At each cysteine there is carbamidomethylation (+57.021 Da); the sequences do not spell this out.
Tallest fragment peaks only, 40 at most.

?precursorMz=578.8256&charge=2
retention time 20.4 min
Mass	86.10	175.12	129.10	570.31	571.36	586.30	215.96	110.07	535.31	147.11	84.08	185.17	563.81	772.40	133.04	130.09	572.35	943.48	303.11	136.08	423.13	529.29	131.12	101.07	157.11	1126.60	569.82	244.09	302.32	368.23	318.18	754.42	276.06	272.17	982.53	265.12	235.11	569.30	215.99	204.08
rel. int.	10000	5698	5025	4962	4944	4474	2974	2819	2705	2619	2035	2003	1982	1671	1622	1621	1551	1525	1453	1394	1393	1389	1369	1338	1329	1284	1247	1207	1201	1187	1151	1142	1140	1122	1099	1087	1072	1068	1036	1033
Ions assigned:
L/I immonium	86.10
y1	175.12
p-NH3++	570.31
y5	571.36
b5	586.30
b7	772.40
Q immonium	101.07
y1-H2O	157.11
p-H2O++	569.82
y3-NH3	368.23
b9	982.53
Likeliest peptide: RQSVDVSPLR
How sure: 90%
Mass error: +0.5 ppm | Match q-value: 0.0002 | Taxon: Giardia duodenalis | Order taken from the database: R1-D5, V6-S7, P8-L9

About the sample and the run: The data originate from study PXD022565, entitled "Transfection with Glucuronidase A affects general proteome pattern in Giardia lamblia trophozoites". The sample was taken from Giardia duodenalis assemblage B. Sample conditions: strain: WBC6; material: trophozoites; genotype: wild type (untransfected); medium: modified TYI-S-33. The proteins underwent trypsin digestion. Note that the data were acquired on Q Exactive HF with HCD fragmentation.